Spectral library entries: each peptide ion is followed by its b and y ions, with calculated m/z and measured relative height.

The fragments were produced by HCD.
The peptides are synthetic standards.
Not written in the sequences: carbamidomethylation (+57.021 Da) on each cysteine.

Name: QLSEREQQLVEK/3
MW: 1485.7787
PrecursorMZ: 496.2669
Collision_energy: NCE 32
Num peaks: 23
147.113 29 y_1
242.150 4 b_2
244.658 1 y_4++
276.155 26 y_2
308.687 1 y_5++
329.182 1 b_3
372.188 1 b_6++
375.224 18 y_3
436.217 7 b_7++
488.308 14 y_4
500.246 1 b_8++
515.288 12 y_8++
556.788 1 b_9++
579.809 13 y_9++
614.326 8 b_5
616.366 7 y_5
623.325 100 y_10++
670.844 4 b_11++
679.867 12 y_11++
743.368 5 b_6
744.425 2 y_6
871.427 10 b_7
873.468 2 y_7

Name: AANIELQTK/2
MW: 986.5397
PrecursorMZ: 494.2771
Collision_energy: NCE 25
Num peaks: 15
143.081 37 b_2
147.113 18 y_1
248.160 14 y_2
257.124 44 b_3
366.219 2 y_6++
370.208 13 b_4
376.219 9 y_3
423.240 33 y_7++
458.759 9 y_8++
489.303 33 y_4
499.251 7 b_5
618.346 100 y_5
731.430 35 y_6
845.473 55 y_7
916.510 4 y_8

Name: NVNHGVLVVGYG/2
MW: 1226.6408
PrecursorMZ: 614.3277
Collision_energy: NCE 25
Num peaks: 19
214.119 1 b_2
239.103 40 y_2
296.124 25 y_3
367.701 3 b_7++
395.193 21 y_4
417.235 15 b_8++
465.220 3 b_4
466.769 9 b_9++
494.261 3 y_5
495.280 19 b_10++
522.242 3 b_5
576.812 2 b_11++
607.345 1 y_6
621.310 18 b_6
734.394 35 b_7
833.463 82 b_8
932.531 70 b_9
989.553 100 b_10
1014.537 2 y_10

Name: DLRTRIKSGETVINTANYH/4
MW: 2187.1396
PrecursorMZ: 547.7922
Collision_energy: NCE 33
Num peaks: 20
156.077 100 y_1
229.118 5 b_2
303.138 2 y_5++
319.140 8 y_2
419.902 3 b_11+++
433.183 7 y_3
452.925 3 b_12+++
504.220 9 y_4
516.267 2 y_14+++
516.759 2 y_9++
568.301 16 y_15+++
578.825 6 b_10++
605.268 8 y_5
629.349 14 b_11++
678.364 3 b_18+++
678.883 39 b_12++
719.311 12 y_6
735.425 8 b_13++
792.447 3 b_14++
832.395 2 y_7